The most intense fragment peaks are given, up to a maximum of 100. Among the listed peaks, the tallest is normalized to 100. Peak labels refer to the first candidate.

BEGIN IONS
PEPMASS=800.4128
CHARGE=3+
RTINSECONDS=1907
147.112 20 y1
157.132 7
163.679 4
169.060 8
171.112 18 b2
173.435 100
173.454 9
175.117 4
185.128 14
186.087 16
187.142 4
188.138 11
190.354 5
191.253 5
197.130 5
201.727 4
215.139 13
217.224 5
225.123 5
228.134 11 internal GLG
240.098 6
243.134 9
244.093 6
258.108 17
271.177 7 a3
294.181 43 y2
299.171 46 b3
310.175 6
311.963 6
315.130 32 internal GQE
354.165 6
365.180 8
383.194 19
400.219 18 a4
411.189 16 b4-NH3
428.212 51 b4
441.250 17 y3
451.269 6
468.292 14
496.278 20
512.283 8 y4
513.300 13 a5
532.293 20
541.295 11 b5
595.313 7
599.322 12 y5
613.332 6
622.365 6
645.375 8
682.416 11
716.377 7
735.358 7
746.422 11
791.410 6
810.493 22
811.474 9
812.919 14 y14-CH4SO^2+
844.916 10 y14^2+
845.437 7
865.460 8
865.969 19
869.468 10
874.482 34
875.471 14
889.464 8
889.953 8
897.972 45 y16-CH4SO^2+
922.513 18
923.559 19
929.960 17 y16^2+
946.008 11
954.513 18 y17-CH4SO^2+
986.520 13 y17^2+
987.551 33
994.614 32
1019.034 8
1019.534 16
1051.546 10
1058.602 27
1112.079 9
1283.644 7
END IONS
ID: LGQEIGLGNRINM(ox)IM(ox)QSAFFK
Match confidence: near certain, 99%
Mods: oxidation on M13 and oxidation on M15
Formula: C105H171N29O31S2
Explained intensity: 37%
Cleavages seen: 10 of 20
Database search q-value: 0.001
Protein match: Pyruvate:ferredoxin oxidoreductase (pfo, Q183B6)
Protein positions: 547-567
Taxon: Clostridioides difficile
Residues whose order the peaks leave open: L1-G2, G6-L7, G8-Q16
Probably mixed in: IAENIAIQTIPM(ox)LR (2+, m/z 799.95): b2 185.128, y4 532.293, y5 645.375, y6 746.422, y7 874.482, y9 1058.602

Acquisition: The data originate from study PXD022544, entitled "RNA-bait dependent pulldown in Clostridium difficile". The sample was prepared from Clostridioides difficile 630. The sample: strain: 630; material: cell lysate; extract: RNA-bait pull-down eluate (streptavidin beads). Proteins were subjected to digestion with trypsin. Note that the data were acquired on Orbitrap Fusion with HCD fragmentation.